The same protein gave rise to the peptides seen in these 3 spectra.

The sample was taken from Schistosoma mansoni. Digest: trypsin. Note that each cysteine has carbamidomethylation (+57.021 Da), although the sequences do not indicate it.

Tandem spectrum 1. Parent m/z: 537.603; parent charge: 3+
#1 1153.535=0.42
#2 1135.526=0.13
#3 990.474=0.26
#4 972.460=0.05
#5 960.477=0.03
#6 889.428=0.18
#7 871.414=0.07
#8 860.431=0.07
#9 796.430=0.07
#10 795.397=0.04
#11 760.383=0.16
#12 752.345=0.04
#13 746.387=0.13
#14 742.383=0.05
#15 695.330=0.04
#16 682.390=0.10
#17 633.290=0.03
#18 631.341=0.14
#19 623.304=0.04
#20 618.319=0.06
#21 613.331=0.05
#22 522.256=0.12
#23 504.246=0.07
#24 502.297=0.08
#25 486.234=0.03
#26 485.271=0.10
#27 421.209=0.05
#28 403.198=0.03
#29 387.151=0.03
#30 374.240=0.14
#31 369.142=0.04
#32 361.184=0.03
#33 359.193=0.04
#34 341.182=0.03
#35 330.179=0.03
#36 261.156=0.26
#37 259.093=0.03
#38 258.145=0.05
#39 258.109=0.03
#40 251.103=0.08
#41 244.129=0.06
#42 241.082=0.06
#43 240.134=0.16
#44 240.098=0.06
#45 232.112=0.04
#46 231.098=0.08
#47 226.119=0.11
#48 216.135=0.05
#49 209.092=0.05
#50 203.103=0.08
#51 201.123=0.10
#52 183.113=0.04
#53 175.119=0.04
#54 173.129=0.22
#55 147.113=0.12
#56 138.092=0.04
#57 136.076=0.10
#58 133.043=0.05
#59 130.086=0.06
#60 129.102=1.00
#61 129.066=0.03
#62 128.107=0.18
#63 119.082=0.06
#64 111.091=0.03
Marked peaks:
mz,ion
147.113,y1+
261.156,y2+
374.240,y3+
502.297,y4+
631.341,y5+
760.383,y6+
889.428,y7+
990.474,y8+
1153.535,y9+
201.123,b2+
129.102,y1-H2O+
130.086,y1-NH3+
244.129,y2-NH3+
485.271,y4-NH3+
613.331,y5-H2O+
871.414,y7-H2O+
972.460,y8-H2O+
1135.526,y9-H2O+
183.113,b2-H2O+
173.129,a2+
203.103,TE-CO internal
231.098,TE internal
240.098,EQ-H2O internal
240.134,EK-H2O internal
241.082,EE-H2O internal
258.109,EQ internal
258.145,EK internal
259.093,EE internal
341.182,TEK-H2O internal
359.193,TEK internal
369.142,EEQ-H2O internal
387.151,EEQ internal
403.198,EKY-H2O internal
421.209,EKY internal
522.256,TEKY internal
136.076,immonium Y
Best match: VTEKYTEEEQLNK
Estimated probability: 0.99

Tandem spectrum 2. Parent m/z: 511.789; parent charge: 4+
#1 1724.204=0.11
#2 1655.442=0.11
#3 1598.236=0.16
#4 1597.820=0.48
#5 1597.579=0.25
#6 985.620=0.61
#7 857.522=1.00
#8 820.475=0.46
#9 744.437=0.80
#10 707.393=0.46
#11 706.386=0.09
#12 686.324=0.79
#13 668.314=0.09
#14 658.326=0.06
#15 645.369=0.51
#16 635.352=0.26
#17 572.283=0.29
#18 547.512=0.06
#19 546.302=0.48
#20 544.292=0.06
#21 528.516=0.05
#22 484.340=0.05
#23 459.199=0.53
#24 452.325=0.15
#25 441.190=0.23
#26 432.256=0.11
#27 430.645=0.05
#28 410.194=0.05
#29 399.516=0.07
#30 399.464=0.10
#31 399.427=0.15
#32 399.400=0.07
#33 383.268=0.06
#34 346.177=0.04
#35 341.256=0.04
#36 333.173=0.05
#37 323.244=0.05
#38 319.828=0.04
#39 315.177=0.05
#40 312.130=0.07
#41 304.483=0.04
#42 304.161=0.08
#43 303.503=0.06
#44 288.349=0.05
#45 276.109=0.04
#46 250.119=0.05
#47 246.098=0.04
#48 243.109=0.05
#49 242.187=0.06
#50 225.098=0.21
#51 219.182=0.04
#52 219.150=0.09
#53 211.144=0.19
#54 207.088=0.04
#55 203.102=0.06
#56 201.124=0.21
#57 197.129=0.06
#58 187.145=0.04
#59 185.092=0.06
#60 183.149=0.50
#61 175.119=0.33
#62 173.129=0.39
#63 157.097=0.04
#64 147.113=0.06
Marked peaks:
mz,ion
175.119,y1+
304.161,y2+
432.256,y3+
546.302,y4+
645.369,y5+
744.437,y6+
857.522,y7+
985.620,y8+
225.098,b2+
312.130,b3+
459.199,b4+
572.283,b5+
686.324,b6+
207.088,b2-H2O+
441.190,b4-H2O+
668.314,b6-H2O+
658.326,a6+
183.149,PI-CO internal
211.144,PI internal
242.187,IK internal
341.256,KLV internal
452.325,PIKL internal
Best match: HSSFINYPIKLVVNKER
Estimated probability: 0.99

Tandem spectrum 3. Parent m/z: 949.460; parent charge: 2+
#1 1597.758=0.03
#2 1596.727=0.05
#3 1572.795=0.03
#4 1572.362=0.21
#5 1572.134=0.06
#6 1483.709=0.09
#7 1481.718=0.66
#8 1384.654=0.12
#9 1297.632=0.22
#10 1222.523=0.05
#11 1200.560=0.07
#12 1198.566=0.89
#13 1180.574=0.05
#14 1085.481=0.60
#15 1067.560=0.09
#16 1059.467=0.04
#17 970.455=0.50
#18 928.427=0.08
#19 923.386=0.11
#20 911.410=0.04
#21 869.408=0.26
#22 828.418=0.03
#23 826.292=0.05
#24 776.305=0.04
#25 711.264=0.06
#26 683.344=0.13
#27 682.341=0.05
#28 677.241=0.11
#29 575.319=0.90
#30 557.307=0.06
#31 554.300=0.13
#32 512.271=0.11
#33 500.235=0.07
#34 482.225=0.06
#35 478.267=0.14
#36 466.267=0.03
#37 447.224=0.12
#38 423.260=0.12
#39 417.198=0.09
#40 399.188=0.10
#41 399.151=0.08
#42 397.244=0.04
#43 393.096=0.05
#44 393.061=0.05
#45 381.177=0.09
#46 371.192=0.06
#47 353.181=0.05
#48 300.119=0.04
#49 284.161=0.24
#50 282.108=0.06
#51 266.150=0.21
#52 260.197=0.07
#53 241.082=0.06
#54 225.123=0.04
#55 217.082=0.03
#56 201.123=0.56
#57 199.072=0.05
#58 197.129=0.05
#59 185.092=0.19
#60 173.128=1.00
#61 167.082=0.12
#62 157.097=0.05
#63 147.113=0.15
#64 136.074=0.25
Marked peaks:
mz,ion
147.113,y1+
260.197,y2+
423.260,y3+
554.300,y4+
683.344,y5+
869.408,y7+
970.455,y8+
1085.481,y9+
1198.566,y10+
1297.632,y11+
1384.654,y12+
1481.718,y13+
201.123,b2+
417.198,b4+
284.161,b3-H2O+
399.188,b4-H2O+
682.341,b7-H2O+
173.128,a2+
157.097,PS-CO internal
167.082,PS-H2O internal
185.092,PS internal
199.072,TD-H2O internal
217.082,TD internal
282.108,DPS-H2O internal
300.119,DPS internal
397.244,PSVL internal
512.271,PSVLD internal
136.074,immonium Y
Best match: SLTDPSVLDTGEEMYIK
Estimated probability: 0.99

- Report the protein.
  Putative heat shock protein (A0A3Q0KHG3).

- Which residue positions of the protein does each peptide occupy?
  SLTDPSVLDTGEEMYIK (57-73), HSSFINYPIKLVVNKER (204-220), VTEKYTEEEQLNK (266-278).

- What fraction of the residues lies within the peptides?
  Coverage by residue: 47 of 718 (7%).